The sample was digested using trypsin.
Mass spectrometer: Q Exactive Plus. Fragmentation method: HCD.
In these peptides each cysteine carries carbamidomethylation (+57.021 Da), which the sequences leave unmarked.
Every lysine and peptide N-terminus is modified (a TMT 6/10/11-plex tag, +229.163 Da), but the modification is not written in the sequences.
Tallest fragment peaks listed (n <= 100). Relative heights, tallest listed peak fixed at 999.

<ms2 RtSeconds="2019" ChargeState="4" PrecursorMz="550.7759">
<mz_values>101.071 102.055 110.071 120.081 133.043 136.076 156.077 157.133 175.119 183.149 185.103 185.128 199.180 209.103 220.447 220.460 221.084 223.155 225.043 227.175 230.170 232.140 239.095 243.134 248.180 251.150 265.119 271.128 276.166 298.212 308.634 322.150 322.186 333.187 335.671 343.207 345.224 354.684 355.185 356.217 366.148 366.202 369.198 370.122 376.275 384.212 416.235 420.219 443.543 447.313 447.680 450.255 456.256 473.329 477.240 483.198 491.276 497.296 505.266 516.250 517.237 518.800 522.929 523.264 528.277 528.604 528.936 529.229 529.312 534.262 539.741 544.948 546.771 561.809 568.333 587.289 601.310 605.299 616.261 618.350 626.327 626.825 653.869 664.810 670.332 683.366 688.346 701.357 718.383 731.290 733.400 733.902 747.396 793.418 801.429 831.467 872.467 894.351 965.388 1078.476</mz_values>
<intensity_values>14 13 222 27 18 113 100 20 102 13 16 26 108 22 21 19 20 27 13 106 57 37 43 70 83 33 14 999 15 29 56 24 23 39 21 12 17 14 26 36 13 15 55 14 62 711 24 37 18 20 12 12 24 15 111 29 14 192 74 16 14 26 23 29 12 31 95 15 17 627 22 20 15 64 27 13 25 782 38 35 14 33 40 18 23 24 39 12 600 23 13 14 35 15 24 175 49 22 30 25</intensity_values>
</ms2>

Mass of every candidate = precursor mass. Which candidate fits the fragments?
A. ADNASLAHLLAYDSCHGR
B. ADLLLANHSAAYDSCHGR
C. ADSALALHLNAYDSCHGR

It is A, ADNASLAHLLAYDSCHGR. Ion matches (b and y): 27 for A, 18 for B and 17 for C.

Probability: 99%
Peak annotations:
* 175.119 = y1
* 232.140 = y2
* 369.198 = y3
* 185.103 = y3^2
* 529.229 = y4
* 265.119 = y4^2
* 616.261 = y5
* 308.634 = y5^2
* 731.290 = y6
* 366.148 = y6^2
* 894.351 = y7
* 447.680 = y7^2
* 965.388 = y8
* 483.198 = y8^2
* 1078.476 = y9
* 539.741 = y9^2
* 664.810 = y11^2
* 443.543 = y11^3
* 416.235 = b2
* 601.310 = b4
* 688.346 = b5
* 801.429 = b6
* 872.467 = b7
* 505.266 = b8^2
* 561.809 = b9^2
* 618.350 = b10^2
* 653.869 = b11^2
* 670.332 = b5-H2O
* 110.071 = imm(H)
* 133.043 = imm(C(cam))
* 136.076 = imm(Y)
* 230.170 = whole tag